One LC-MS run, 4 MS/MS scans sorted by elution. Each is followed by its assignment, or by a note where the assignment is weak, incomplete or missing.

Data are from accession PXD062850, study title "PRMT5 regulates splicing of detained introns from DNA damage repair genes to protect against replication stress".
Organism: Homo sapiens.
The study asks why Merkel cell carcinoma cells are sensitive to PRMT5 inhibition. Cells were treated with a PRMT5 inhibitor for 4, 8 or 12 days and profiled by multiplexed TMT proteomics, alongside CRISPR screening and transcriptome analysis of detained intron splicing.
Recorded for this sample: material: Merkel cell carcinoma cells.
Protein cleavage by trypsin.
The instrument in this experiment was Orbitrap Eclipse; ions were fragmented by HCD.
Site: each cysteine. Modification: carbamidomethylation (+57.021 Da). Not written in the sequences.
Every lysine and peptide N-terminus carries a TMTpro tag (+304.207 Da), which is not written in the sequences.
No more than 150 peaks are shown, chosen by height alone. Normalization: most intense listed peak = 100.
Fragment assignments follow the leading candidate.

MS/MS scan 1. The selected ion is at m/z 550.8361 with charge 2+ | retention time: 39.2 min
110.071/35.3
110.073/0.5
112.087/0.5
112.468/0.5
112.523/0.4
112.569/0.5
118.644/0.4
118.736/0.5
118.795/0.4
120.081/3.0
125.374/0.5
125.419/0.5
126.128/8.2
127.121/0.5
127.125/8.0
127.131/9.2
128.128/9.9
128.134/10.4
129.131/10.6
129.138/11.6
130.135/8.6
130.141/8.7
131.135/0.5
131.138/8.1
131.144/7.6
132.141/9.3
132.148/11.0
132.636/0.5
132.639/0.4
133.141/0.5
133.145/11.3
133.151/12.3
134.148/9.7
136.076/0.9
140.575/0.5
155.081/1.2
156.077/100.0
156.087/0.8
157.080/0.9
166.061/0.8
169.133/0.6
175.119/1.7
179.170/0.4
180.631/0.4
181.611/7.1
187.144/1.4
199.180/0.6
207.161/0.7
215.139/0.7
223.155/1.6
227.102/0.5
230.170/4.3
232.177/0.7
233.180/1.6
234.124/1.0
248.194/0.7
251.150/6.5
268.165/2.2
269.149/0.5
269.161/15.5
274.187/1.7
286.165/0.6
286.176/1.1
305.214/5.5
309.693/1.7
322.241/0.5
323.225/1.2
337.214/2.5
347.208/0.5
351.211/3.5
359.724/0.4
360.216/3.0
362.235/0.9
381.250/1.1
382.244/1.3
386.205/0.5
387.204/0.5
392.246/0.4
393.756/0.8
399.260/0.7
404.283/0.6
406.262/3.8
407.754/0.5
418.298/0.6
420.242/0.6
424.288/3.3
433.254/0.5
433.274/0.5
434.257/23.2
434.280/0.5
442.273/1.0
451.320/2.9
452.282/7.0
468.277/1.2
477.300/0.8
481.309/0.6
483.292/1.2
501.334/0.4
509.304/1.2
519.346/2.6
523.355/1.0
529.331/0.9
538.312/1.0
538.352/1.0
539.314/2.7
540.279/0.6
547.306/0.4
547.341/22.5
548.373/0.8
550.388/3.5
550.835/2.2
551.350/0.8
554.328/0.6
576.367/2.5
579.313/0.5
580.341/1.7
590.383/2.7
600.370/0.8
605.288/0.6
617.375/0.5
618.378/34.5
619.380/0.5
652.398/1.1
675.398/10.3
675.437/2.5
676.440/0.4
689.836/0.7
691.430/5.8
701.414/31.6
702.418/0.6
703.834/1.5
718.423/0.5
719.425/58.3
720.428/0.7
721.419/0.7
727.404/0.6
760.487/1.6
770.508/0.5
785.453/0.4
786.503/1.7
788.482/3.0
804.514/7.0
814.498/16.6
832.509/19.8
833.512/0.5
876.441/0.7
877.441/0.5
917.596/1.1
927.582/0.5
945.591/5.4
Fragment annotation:
mz,ion
156.08,y1+
269.16,y2+
382.24,y3+
483.29,y4+
554.33,y5+
434.26,b1+
547.34,b2+
618.38,b3+
719.43,b4+
832.51,b5+
945.59,b6+
251.15,y2-H2O+
529.33,b2-H2O+
600.37,b3-H2O+
701.41,b4-H2O+
814.50,b5-H2O+
927.58,b6-H2O+
406.26,a1+
519.35,a2+
590.38,a3+
691.43,a4+
804.51,a5+
917.60,a6+
550.84,p++
187.14,internal-TL-CO
215.14,internal-TL
268.17,internal-LAT-H2O
286.18,internal-LAT
399.26,internal-LATL
110.07,immonium H
305.21,whole tag
126.13,reporter ion
127.12,reporter ion
127.13,reporter ion
127.13,reporter ion
128.13,reporter ion
128.13,reporter ion
129.13,reporter ion
129.14,reporter ion
130.14,reporter ion
130.14,reporter ion
131.14,reporter ion
131.14,reporter ion
131.14,reporter ion
132.14,reporter ion
132.15,reporter ion
133.14,reporter ion
133.15,reporter ion
133.15,reporter ion
134.15,reporter ion
157.08,y1+ isotope
619.38,b3+ isotope
702.42,b4-H2O+ isotope
720.43,b4+ isotope
833.51,b5+ isotope
Matches:
  ELATLLH | 99%
Source protein: Non-homologous end-joining factor 1 (NHEJ1, Q9H9Q4)
Position in protein: 152-158

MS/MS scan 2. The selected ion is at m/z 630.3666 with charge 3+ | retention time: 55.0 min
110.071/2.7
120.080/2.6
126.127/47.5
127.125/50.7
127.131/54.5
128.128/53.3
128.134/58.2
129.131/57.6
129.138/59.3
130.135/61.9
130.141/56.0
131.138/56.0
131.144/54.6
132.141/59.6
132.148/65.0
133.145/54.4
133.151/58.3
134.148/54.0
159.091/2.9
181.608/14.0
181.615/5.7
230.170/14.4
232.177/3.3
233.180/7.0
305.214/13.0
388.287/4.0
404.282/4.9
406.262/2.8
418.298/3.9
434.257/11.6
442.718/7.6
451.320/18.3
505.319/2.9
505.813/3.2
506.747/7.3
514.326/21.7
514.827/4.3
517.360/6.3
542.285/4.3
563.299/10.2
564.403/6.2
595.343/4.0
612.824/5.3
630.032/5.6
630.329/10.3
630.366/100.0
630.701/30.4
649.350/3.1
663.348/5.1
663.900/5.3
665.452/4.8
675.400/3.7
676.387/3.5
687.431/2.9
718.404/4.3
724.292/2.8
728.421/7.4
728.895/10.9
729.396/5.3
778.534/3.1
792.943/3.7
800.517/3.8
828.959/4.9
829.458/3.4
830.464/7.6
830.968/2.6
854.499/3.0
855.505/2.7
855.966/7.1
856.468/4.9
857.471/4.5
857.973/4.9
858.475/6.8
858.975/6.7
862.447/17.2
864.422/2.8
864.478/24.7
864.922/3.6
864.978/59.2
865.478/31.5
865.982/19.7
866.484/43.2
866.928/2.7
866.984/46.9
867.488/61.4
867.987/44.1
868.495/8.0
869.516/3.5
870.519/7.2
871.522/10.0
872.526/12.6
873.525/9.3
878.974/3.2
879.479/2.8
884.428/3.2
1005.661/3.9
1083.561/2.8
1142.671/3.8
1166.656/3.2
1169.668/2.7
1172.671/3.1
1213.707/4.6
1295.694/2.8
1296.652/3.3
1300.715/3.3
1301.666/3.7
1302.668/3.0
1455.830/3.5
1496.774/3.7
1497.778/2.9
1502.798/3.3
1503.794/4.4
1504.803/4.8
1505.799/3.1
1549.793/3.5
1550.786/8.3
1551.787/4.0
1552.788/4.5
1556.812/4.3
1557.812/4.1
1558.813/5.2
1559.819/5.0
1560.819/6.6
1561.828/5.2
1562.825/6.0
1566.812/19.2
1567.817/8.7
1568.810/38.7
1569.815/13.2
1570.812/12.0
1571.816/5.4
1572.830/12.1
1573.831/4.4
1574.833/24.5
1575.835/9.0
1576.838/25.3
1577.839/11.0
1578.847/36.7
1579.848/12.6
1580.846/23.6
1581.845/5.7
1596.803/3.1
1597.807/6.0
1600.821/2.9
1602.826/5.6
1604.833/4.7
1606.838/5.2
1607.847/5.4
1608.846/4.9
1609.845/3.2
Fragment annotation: -
Matches: none found

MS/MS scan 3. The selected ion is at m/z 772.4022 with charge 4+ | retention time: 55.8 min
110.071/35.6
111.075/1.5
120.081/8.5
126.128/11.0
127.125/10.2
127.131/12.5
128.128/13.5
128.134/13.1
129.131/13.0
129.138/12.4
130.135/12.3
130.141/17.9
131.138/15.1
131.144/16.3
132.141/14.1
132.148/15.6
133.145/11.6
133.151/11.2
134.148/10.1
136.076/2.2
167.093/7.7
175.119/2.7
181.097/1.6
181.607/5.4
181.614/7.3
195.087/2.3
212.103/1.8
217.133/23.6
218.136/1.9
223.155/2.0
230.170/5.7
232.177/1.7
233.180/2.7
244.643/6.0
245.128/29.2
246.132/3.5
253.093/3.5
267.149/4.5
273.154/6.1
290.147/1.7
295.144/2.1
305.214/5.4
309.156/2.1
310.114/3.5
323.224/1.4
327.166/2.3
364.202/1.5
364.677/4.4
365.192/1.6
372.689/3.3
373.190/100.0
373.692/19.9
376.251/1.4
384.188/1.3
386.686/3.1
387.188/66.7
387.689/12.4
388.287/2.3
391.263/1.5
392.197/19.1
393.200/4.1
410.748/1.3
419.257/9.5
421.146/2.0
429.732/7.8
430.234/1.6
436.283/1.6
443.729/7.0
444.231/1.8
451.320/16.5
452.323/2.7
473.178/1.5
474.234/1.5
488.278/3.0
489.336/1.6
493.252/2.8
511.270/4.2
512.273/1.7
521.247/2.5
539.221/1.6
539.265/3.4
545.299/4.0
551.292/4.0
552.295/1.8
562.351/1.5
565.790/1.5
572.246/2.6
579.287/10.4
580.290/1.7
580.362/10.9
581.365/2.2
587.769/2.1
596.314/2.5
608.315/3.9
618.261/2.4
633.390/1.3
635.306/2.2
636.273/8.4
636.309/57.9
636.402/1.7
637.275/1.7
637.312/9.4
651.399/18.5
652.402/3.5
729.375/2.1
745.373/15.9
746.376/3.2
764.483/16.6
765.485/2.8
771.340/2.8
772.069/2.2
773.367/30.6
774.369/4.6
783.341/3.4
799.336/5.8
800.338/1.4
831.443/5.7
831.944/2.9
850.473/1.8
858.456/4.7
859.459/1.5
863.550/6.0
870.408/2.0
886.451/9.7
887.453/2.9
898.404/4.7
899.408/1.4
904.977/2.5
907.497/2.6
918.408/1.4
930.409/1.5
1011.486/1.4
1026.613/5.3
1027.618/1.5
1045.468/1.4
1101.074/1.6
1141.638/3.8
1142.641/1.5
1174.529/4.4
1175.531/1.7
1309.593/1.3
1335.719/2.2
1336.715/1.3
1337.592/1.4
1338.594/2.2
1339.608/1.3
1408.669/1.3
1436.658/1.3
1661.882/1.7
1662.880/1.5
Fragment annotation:
mz,ion
451.32,y1+
580.36,y2+
651.40,y3+
764.48,y4+
863.55,y5+
1026.61,y6+
1141.64,y7+
1335.72,y9+
1661.88,y12+
831.44,y12++
904.98,y13++
419.26,b1+
579.29,b2+
636.31,b3+
387.19,b4++
886.45,b5+
443.73,b5++
565.79,b7++
562.35,y2-H2O+
633.39,y3-H2O+
391.26,a1+
551.29,a2+
608.32,a3+
858.46,a5+
167.09,internal-GH-CO
195.09,internal-GH
217.13,internal-PF-CO
245.13,internal-PF
253.09,internal-HD
267.15,internal-FF-CO
295.14,internal-FF
309.16,internal-PTQ-H2O
310.11,internal-GHD
327.17,internal-PTQ
384.19,internal-PTQG
392.20,internal-PFF
473.18,internal-GHDY
474.23,internal-FPTQ
521.25,internal-PTQGH
539.27,internal-PFFF
636.27,internal-PTQGHD
110.07,immonium H
120.08,immonium F
136.08,immonium Y
305.21,whole tag
126.13,reporter ion
127.13,reporter ion
127.13,reporter ion
128.13,reporter ion
128.13,reporter ion
129.13,reporter ion
129.14,reporter ion
130.14,reporter ion
130.14,reporter ion
131.14,reporter ion
131.14,reporter ion
132.14,reporter ion
132.15,reporter ion
133.15,reporter ion
133.15,reporter ion
134.15,reporter ion
111.08,immonium H isotope
218.14,internal-PF-CO isotope
246.13,internal-PF isotope
387.69,b4++ isotope
393.20,internal-PFF isotope
444.23,b5++ isotope
452.32,y1+ isotope
552.30,a2+ isotope
580.29,b2+ isotope
581.37,y2+ isotope
637.28,internal-PTQGHD isotope
637.31,b3+ isotope
652.40,y3+ isotope
765.49,y4+ isotope
831.94,y12++ isotope
859.46,a5+ isotope
887.45,b5+ isotope
1027.62,y6+ isotope
1142.64,y7+ isotope
1336.72,y9+ isotope
1662.88,y12+ isotope
Matches:
  NCGHIPFFFPTQGHDYVLAEK picked at isotope +1 | 99%
Source protein: Activating signal cointegrator 1 complex subunit 3 (ASCC3, Q8N3C0)
Position in protein: 741-761

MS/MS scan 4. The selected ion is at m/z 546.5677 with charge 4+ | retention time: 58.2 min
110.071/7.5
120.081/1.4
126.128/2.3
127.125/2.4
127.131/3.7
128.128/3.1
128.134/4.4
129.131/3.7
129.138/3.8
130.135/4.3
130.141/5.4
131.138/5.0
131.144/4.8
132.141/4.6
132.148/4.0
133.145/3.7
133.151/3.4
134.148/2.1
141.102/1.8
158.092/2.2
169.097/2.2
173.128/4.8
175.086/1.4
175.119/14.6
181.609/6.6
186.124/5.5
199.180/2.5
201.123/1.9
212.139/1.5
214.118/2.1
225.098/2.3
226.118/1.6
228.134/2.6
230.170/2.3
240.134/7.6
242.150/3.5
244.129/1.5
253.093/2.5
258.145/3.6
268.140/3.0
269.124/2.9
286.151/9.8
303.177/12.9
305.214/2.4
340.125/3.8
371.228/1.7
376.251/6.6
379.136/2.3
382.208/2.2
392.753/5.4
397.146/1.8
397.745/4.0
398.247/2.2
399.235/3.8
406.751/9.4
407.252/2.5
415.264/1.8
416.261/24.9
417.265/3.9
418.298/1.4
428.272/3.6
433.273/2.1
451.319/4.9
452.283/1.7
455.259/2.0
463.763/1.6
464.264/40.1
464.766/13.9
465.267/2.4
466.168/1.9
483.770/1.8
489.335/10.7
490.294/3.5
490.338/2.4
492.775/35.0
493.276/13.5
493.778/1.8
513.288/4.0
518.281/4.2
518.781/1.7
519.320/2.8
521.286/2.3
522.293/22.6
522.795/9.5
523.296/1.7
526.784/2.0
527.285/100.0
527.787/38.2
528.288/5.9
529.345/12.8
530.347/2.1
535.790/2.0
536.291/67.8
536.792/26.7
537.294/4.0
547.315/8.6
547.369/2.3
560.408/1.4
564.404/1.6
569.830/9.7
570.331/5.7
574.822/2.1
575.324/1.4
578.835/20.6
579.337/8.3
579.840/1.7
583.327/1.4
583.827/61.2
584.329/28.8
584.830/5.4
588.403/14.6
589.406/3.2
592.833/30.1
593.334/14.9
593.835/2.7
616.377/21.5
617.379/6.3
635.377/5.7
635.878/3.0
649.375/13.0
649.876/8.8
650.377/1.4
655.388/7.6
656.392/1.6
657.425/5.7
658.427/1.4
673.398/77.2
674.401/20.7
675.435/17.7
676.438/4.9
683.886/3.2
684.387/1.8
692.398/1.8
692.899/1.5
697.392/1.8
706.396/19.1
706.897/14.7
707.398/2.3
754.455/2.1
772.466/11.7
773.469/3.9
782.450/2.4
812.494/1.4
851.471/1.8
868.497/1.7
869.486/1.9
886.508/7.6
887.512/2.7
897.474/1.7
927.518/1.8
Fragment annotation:
mz,ion
175.12,y1+
303.18,y2+
416.26,y3+
529.35,y4+
616.38,y5+
673.40,y6+
772.47,y7+
886.51,y8+
376.25,b1+
489.34,b2+
588.40,b3+
675.44,b4+
812.49,b5+
406.75,b5++
927.52,b6+
464.26,b6++
492.78,b7++
536.29,b8++
592.83,b9++
649.38,b10++
706.40,b11++
158.09,y1-NH3+
286.15,y2-NH3+
398.25,y3-H2O+
399.24,y3-NH3+
655.39,y6-H2O+
754.46,y7-H2O+
868.50,y8-H2O+
869.49,y8-NH3+
657.43,b4-H2O+
397.75,b5-H2O++
455.26,b6-H2O++
483.77,b7-H2O++
527.29,b8-H2O++
583.83,b9-H2O++
697.39,b11-H2O++
560.41,a3+
173.13,internal-SL-CO
186.12,internal-NV-CO
201.12,internal-SL
214.12,internal-NV
225.10,internal-SH
226.12,internal-VGS-H2O
228.13,internal-IN
240.13,internal-GSL-H2O
242.15,internal-LQ
244.13,internal-VGS
253.09,internal-HN[+0.9840]
258.15,internal-GSL
340.13,internal-SHN[+0.9840]
371.23,internal-GSLI
397.15,internal-SHN[+0.9840]G
110.07,immonium H
305.21,whole tag
126.13,reporter ion
127.13,reporter ion
127.13,reporter ion
128.13,reporter ion
128.13,reporter ion
129.13,reporter ion
129.14,reporter ion
130.14,reporter ion
130.14,reporter ion
131.14,reporter ion
131.14,reporter ion
132.14,reporter ion
132.15,reporter ion
133.15,reporter ion
133.15,reporter ion
134.15,reporter ion
407.25,b5++ isotope
417.27,y3+ isotope
464.77,b6++ isotope
465.27,b6++ 2nd isotope
490.34,b2+ isotope
493.28,b7++ isotope
493.78,b7++ 2nd isotope
527.79,b8-H2O++ isotope
528.29,b8-H2O++ 2nd isotope
530.35,y4+ isotope
536.79,b8++ isotope
537.29,b8++ 2nd isotope
584.33,b9-H2O++ isotope
584.83,b9-H2O++ 2nd isotope
589.41,b3+ isotope
593.33,b9++ isotope
593.84,b9++ 2nd isotope
617.38,y5+ isotope
649.88,b10++ isotope
650.38,b10++ 2nd isotope
656.39,y6-H2O+ isotope
658.43,b4-H2O+ isotope
674.40,y6+ isotope
676.44,b4+ isotope
706.90,b11++ isotope
707.40,b11++ 2nd isotope
773.47,y7+ isotope
887.51,y8+ isotope
Matches:
  ALVSHN[+0.9840]GSLINVGSLLQR | 99%
Source protein: Cell cycle and apoptosis regulator protein 2 (CCAR2, Q8N163)
Position in protein: 801-818